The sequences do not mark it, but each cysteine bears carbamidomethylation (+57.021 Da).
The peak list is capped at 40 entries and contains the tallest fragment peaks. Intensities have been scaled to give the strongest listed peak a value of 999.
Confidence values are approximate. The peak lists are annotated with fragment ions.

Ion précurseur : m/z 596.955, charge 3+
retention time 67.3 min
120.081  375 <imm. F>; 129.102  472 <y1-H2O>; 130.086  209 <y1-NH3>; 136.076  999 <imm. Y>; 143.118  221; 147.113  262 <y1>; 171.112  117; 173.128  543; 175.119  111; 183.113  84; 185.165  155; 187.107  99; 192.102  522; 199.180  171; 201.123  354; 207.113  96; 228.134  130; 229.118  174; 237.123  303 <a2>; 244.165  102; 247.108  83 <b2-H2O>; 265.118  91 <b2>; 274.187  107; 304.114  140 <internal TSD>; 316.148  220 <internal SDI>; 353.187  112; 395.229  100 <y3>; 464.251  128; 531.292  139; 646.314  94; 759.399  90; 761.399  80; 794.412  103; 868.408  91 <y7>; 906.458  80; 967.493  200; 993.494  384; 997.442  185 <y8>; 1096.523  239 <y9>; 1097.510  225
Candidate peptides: {"YTSDIIVEDDDKFTK": "90%"}
PTMs: none
Theoretical neutral mass: 1787.8465 Da
Matched intensity: 45%
Backbone bonds with an ion: 6 of 14
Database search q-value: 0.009
Measured neutral mass: 1787.843 Da
Order not shown by the fragments: Y1-T2, S3-I6, D9-K12, F13-T14
Probably co-isolated: TVSFIDAGEVR (2+), giving y1 175.119, b2 201.123, y2 274.187, y5 531.292, y6 646.314, y7 759.399, y9 993.494

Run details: A chain-elongating enrichment culture dominated by Clostridium kluyveri was grown in batch bioreactors with ethanol as the only substrate (or with added acetate or butyrate) to test whether the catabolic stoichiometry shifts, for example to direct ethanol-to-hexanoate conversion. Whole-cell shotgun proteomics compared biomass from the inoculum with samples taken at the start of later metabolic phases of the ethanol-only batch, each injected in technical replicate. Sample conditions: organism: Clostridium kluyveri-dominated enrichment culture; material: cell pellet; medium: mineral medium. The enzyme used for digestion was trypsin. These are HCD spectra acquired on Q Exactive.